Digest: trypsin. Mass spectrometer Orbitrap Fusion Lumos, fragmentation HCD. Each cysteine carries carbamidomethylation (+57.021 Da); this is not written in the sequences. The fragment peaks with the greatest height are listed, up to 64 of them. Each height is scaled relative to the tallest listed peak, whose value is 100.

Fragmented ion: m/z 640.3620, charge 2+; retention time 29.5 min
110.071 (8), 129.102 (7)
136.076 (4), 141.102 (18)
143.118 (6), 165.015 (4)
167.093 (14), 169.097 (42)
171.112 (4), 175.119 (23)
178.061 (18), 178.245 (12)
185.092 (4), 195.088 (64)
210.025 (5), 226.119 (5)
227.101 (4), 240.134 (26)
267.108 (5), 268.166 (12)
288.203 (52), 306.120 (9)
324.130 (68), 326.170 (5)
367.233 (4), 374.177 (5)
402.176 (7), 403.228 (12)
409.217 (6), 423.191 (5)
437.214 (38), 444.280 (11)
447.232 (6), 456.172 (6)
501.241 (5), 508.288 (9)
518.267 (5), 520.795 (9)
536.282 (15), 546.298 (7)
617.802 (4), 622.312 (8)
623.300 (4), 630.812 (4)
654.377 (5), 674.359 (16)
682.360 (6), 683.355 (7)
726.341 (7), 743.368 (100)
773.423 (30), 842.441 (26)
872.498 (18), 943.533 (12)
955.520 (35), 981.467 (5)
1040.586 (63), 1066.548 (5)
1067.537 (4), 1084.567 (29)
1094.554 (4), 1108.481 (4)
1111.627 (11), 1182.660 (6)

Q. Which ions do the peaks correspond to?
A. a2+ (141.102), b2+ (169.097), y1+ (175.119), b3+ (240.134), int(PAV) (268.166), int(PAVV) (367.233), y4+ (447.232), y10++ (520.795), y5+ (546.298), y6+ (674.359), y7+ (773.423), y8+ (872.498), y9+ (943.533), y10+ (1040.586), y11+ (1111.627), y12+ (1182.660)

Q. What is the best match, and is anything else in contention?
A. PAAPAVVQVNSAR
Probability: 0.99

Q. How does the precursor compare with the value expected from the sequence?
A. By calculation the m/z is 640.3595, which means an error of +3.9 ppm.

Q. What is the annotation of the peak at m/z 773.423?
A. The ion observed at m/z 773.423 is y7+. It represents the last 7 residues (VQVNSAR), charge 1+.

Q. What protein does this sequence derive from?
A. AAA domain-containing protein (Moth_0331, Q2RLM4), residues 51 to 63.

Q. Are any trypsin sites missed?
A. It has none.